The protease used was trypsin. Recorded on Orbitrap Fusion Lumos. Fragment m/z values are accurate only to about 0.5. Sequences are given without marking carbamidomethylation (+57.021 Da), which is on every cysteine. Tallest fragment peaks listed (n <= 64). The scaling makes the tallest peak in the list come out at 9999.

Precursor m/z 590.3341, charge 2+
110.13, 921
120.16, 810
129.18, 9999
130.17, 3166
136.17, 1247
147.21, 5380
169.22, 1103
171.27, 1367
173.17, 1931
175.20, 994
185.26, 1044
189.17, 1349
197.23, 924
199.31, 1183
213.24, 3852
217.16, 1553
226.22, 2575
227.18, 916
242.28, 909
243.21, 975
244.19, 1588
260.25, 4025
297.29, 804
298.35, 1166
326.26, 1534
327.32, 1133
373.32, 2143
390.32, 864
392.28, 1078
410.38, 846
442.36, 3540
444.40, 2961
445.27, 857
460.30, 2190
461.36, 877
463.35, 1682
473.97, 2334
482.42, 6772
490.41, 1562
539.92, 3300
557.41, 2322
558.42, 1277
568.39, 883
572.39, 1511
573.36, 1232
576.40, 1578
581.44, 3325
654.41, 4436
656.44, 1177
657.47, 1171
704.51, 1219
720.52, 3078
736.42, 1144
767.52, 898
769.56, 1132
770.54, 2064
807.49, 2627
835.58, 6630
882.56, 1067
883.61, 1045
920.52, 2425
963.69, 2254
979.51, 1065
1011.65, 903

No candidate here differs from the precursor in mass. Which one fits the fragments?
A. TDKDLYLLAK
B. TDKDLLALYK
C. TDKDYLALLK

TDKDYLALLK, candidate C.

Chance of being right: 0.99
Peak assignments: 129.18 -> y_1-H2O+ | 136.17 -> immonium Y | 147.21 -> y_1+ | 189.17 -> a_2+ | 217.16 -> b_2+ | 242.28 -> y_2-H2O+ | 243.21 -> y_2-NH3+ | 260.25 -> y_2+ | 373.32 -> y_3+ | 442.36 -> b_4-H2O+ | 444.40 -> y_4+ | 445.27 -> y_4+ isotope | 460.30 -> b_4+ | 461.36 -> b_4+ isotope | 482.42 -> y_8++ | 539.92 -> y_9++ | 557.41 -> y_5+ | 581.44 -> parent-H2O++ | 720.52 -> y_6+ | 736.42 -> b_6+ | 807.49 -> b_7+ | 835.58 -> y_7+ | 920.52 -> b_8+ | 963.69 -> y_8+